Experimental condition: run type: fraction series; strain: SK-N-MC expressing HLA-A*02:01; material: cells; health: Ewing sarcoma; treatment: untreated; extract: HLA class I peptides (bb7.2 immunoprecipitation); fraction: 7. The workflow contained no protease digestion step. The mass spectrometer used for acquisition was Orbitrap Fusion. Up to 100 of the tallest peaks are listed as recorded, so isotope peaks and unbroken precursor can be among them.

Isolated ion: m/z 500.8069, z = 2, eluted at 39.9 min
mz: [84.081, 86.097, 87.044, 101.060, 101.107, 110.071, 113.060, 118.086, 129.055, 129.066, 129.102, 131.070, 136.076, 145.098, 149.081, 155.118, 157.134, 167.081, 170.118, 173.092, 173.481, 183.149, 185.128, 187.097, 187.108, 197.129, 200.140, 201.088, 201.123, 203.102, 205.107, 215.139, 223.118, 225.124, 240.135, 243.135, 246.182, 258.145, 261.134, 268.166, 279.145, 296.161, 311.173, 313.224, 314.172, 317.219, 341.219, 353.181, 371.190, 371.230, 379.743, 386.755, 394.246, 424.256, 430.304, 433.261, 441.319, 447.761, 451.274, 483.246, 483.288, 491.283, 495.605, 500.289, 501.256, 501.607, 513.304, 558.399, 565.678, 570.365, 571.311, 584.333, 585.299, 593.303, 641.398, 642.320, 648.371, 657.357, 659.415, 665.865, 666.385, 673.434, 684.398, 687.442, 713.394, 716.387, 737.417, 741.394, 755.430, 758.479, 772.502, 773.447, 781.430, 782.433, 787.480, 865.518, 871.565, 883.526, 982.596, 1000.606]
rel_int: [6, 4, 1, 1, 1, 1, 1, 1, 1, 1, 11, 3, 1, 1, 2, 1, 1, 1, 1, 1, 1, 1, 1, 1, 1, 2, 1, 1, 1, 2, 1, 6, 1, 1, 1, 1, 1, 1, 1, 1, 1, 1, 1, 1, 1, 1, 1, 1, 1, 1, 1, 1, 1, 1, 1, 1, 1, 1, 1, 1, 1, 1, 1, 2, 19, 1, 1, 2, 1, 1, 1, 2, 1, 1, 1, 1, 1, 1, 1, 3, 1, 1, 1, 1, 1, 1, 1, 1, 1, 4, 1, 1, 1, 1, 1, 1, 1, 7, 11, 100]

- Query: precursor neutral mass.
  Subtract 1.00728 from the m/z and multiply the result by 2: 999.599 Da.

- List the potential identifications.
  ELAEKLAKV
Reliability: 0.99
Other contenders: n/a

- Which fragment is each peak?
    84.081 imm K-NH3
  86.097 imm L/I
  101.107 imm K
  118.086 y1
  215.139 a2
  225.124 b2-H2O
  243.135 b2
  246.182 y2
  296.161 b3-H2O
  314.172 b3
  317.219 y3
  371.230 y7-NH3 2+
  379.743 y7 2+
  430.304 y4
  433.261 b8-H2O 2+
  558.399 y5
  571.311 b5
  666.385 b6-H2O
  684.398 b6
  687.442 y6
  737.417 b7-H2O
  755.430 b7
  758.479 y7
  865.518 b8-H2O
  871.565 y8
  883.526 b8
  1000.606 precursor

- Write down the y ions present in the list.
  y1, y2, y3, y4, y5, y6, y7 and y8.